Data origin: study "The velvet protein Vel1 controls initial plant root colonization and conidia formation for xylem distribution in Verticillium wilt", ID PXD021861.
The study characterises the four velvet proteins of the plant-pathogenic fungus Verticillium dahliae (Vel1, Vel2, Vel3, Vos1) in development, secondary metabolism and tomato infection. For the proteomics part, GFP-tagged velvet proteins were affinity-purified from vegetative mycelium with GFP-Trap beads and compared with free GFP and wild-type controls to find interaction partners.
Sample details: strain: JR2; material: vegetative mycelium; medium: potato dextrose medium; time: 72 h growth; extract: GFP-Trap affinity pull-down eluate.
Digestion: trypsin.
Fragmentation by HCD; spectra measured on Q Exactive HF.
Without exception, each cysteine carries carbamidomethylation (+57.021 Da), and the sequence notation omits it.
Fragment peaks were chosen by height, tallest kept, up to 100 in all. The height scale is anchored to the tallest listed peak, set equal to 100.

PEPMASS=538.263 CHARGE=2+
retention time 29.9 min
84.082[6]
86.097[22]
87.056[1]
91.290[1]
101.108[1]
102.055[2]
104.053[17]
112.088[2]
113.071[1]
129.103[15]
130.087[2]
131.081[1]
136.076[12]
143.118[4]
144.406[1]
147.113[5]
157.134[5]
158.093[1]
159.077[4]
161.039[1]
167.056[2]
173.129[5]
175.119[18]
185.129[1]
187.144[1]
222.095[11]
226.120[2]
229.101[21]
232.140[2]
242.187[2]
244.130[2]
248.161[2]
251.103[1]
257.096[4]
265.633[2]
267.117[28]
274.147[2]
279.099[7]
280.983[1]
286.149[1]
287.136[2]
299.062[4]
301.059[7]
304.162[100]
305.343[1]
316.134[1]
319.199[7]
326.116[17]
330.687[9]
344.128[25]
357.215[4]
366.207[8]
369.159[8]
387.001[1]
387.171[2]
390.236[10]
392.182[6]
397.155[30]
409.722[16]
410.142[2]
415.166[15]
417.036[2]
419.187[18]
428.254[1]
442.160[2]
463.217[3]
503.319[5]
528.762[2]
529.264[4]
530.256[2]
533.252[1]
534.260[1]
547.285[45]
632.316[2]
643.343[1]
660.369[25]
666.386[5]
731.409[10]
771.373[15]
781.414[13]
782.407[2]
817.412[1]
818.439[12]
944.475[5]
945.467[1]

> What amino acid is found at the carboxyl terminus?
Lysine (K).

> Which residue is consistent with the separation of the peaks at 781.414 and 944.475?
Spacing 163.061 -> tyrosine (Y), residue mass 163.063.

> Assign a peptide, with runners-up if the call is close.
MYDYLAATK
ID confidence: 0.99

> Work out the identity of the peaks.
84.08 (imm K-NH3), 86.10 (imm L/I), 101.11 (imm K), 104.05 (imm M), 129.10 (y1-H2O+), 130.09 (y1-NH3+), 136.08 (imm Y), 147.11 (y1+), 226.12 (int(AAT-H2O)), 244.13 (int(AAT)), 248.16 (y2+), 267.12 (a2+), 319.20 (y3+), 357.22 (int(LAAT)), 390.24 (y4+), 392.18 (int(DYL)), 410.14 (b3+), 442.16 (int(YDY)), 503.32 (y5+), 529.26 (precursor-H2O++), 666.39 (y6+), 781.41 (y7+), 944.48 (y8+)

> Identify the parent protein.
Aconitate hydratase, mitochondrial (VDGE_02332, A0A444RLH1), residues 311 to 319; it is shared, with other genes numbering 1.